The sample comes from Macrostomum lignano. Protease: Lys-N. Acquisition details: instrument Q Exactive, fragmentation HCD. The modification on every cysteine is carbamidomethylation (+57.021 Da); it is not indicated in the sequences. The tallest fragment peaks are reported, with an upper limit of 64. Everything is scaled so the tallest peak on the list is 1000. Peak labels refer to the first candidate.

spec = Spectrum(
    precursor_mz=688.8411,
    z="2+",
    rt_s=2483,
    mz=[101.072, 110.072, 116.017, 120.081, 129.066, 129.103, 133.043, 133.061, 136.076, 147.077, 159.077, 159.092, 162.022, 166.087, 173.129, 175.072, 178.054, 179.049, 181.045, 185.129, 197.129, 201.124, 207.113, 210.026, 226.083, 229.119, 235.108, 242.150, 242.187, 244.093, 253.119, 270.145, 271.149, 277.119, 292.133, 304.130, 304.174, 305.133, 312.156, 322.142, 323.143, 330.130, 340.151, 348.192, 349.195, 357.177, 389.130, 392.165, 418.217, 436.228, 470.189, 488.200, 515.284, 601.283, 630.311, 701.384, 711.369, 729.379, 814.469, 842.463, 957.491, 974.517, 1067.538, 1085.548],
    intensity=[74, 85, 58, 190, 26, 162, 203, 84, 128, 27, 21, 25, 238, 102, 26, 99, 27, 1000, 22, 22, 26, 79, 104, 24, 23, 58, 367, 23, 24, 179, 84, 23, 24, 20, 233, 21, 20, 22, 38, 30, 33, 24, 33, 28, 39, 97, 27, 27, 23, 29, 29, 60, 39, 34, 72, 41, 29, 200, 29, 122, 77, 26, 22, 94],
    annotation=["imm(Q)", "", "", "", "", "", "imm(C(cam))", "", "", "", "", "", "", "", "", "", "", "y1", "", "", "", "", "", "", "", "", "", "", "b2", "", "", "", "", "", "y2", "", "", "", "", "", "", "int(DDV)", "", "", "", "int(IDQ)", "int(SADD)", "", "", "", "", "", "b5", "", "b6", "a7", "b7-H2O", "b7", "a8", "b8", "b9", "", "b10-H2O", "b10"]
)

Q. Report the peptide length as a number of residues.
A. The peptide is 12 residues long.

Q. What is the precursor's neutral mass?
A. (m/z − 1.00728) × 2 = 1375.668 Da.

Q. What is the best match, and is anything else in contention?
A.
1. KLSADDVIDQIC: 99%

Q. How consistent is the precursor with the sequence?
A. That is an error of +1.7 ppm, since the calculated m/z is 688.8399.